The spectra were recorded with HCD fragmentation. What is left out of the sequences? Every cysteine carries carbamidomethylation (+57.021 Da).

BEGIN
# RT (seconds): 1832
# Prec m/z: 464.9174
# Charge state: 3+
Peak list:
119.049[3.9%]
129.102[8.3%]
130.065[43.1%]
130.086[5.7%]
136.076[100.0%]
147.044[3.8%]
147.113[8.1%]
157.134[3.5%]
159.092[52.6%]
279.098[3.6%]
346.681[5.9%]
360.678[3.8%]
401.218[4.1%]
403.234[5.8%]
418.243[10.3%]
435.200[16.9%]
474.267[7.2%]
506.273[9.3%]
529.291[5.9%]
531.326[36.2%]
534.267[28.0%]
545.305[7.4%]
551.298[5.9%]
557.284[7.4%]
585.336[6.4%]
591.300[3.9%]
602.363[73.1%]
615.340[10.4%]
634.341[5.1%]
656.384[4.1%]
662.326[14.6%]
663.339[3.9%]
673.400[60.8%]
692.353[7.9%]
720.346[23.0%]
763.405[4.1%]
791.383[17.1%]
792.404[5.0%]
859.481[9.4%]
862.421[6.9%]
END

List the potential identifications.
YDRVWAAIRDK
Confidence in the match: secure

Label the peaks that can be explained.
- imm Y, 136.08
- y5+, 602.36
- y6+, 673.40
- imm W, 159.09
- y4+, 531.33
- b4+, 534.27
- b5+, 720.35
- b6+, 791.38
- b3+, 435.20
- y10++, 615.34
- y3+, 418.24
- y7+, 859.48
- a4+, 506.27
- y1-H2O+, 129.10
- y1+, 147.11
- a5+, 692.35
- int. DRVW, 557.28
- b7+, 862.42
- y5-NH3+, 585.34
- y1-NH3+, 130.09
- y3-NH3+, 401.22
- b5++, 360.68
- b2+, 279.10

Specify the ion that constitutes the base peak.
The peak at m/z 136.076 belongs to imm Y, i.e. the immonium ion of tyrosine.

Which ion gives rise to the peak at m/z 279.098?
Identity of m/z 279.098: b2+ - the first 2 residues (YD), charge 1+.